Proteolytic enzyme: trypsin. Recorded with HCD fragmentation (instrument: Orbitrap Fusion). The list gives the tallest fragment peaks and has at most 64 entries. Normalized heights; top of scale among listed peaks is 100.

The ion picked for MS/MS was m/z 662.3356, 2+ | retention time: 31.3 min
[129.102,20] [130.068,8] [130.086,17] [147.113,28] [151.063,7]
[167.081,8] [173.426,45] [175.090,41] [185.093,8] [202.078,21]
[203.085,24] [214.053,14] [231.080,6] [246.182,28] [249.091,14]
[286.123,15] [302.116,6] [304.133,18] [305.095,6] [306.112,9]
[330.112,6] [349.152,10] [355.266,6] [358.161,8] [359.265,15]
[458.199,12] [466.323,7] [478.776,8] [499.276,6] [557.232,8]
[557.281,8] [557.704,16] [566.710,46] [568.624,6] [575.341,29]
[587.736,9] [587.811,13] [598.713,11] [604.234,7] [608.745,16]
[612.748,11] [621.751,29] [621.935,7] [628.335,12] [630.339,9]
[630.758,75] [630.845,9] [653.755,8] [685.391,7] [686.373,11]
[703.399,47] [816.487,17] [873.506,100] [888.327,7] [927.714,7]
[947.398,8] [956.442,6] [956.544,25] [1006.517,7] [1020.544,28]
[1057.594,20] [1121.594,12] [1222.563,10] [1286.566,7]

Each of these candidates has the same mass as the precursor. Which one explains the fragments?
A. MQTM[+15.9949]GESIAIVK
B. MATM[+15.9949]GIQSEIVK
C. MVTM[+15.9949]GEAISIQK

Answer: B
Number of matched b and y ions: 4 for A, 11 for B and 1 for C.

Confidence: 99%
Peaks accounted for:
y1-H2O	129.10
y1-NH3	130.09
y1	147.11
a2	175.09
b2	203.09
int TM[+15.9949]-H2O	231.08
y2	246.18
int TM[+15.9949]	249.09
b3-H2O	286.12
b3	304.13
int TM[+15.9949]G	306.11
y3	359.27
y5	575.34
y11-H2O(2+)	587.81
p-CH4SO(2+)	630.34
p-CH4SO(2+) iso1	630.85
y6-H2O	685.39
y6-NH3	686.37
y6	703.40
y7	816.49
y8	873.51
b9-H2O	947.40
y9-CH4SO	956.54
y9	1020.54
y10-CH4SO	1057.59
y10	1121.59